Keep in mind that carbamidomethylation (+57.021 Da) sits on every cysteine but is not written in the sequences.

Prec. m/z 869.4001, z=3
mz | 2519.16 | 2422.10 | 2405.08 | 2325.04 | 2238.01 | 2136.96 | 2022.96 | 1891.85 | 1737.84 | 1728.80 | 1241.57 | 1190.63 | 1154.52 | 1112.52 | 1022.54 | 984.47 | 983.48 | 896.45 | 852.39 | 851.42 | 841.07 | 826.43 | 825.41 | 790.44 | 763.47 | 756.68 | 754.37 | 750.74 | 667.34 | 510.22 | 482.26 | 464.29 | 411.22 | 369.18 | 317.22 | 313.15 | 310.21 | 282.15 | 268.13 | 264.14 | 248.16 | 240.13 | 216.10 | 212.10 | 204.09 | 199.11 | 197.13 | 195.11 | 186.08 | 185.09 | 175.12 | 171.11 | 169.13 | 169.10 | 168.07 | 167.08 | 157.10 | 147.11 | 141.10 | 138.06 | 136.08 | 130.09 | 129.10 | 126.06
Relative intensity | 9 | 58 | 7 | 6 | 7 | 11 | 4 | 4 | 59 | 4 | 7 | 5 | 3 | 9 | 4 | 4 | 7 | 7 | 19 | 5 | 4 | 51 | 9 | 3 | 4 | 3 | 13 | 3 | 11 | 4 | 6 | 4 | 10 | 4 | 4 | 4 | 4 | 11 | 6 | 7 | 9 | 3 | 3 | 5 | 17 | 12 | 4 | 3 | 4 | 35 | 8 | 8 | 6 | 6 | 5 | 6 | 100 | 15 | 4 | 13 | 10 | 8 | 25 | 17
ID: SPPSTGSTYGSSQKEESAASGGAAYTK (prob. 0.99)
Modifications: none
Formula: C108H168N30O45
Calculated monoisotopic mass: 2605.1780 Da
Mass error: +0.2 ppm
Bonds covered: 18 of 26
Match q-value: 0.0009
Species: Homo sapiens
Neutral mass: 2605.178 Da
Residues whose order the peaks leave open: G6-T8, G10-K14, G21-A23
Labelled peaks: 147.11 [y_1]; 248.16 [y_2]; 411.22 [y_3]; 482.26 [y_4]; 667.34 [y_7]; 754.37 [y_8]; 825.41 [y_9]; 896.45 [y_10]; 983.48 [y_11]; 1112.52 [y_12]; 1241.57 [y_13]; 1728.80 [y_18]; 1891.85 [y_19]; 2136.96 [y_22]; 2238.01 [y_23]; 2325.04 [y_24]; 2422.10 [y_25]; 2519.16 [y_26]; 185.09 [b_2]; 282.15 [b_3]; 369.18 [b_4]; 129.10 [y_1-H2O]; 130.09 [y_1-NH3]; 1154.52 [y_24-NH3^2]; 2405.08 [y_25-NH3]; 167.08 [b_2-H2O]; 264.14 [b_3-H2O]; 157.10 [a_2]; 195.11 [internal PP]; 216.10 [internal SQ]; 136.08 [Y immonium]

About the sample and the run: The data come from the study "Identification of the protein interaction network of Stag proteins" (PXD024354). The biological material was derived from Homo sapiens. Experimental condition: strain: HCT116 RAD21-mAID-mClover OsTIR1; material: chromatin-bound protein immunoprecipitate. enzyme=trypsin. Measurements were performed with Q Exactive as the instrument. Fragment peaks have been charge-reduced to 1+ wherever their charge could be determined.